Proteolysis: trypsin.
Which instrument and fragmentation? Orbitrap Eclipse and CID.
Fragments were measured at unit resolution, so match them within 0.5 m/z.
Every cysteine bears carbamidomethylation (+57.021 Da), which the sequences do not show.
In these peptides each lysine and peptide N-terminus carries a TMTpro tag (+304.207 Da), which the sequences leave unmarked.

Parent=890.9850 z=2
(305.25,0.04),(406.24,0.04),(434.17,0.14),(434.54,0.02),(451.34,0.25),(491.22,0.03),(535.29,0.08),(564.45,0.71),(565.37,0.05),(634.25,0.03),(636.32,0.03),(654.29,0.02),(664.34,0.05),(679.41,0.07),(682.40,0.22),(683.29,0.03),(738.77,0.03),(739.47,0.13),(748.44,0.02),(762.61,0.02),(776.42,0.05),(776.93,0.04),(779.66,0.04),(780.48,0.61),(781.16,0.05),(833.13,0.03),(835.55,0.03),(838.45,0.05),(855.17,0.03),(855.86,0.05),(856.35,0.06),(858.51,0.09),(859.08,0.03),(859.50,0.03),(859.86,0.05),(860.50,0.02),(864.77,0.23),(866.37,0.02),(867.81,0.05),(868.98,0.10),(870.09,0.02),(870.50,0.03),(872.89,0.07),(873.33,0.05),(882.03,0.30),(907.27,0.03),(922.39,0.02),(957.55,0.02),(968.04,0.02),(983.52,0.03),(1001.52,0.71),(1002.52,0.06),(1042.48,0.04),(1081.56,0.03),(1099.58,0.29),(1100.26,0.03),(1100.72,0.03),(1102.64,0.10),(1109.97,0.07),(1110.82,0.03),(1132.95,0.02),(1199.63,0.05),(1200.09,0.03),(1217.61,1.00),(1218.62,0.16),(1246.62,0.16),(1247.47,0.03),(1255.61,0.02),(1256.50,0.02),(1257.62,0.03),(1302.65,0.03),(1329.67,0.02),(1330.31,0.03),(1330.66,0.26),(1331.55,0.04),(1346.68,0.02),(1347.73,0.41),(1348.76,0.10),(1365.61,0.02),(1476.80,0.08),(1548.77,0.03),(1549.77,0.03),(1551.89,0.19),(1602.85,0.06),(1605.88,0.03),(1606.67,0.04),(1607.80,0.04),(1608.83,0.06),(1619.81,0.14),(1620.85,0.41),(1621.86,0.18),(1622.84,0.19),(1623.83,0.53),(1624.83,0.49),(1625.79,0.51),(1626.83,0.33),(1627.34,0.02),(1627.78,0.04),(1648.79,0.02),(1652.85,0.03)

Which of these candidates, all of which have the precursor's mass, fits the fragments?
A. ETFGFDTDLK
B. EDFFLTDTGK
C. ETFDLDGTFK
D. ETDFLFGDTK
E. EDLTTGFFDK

A, ETFGFDTDLK.

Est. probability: 99%
Fragment assignments: 406.24 a1; 434.17 b1; 451.34 y1; 535.29 b2; 564.45 y2; 565.37 y2 M+1; 664.34 b3-H2O; 679.41 y3; 682.40 b3; 683.29 b3 M+1; 739.47 b4; 780.48 y4; 858.51 a5; 882.03 precursor-H2O^2; 983.52 b6-H2O; 1001.52 b6; 1002.52 b6 M+1; 1081.56 y7-H2O; 1099.58 y7; 1102.64 b7; 1199.63 b8-H2O; 1217.61 b8; 1218.62 b8 M+1; 1246.62 y8; 1247.47 y8 M+1; 1302.65 a9; 1329.67 y9-H2O; 1330.66 b9; 1331.55 b9 M+1; 1347.73 y9; 1348.76 y9 M+1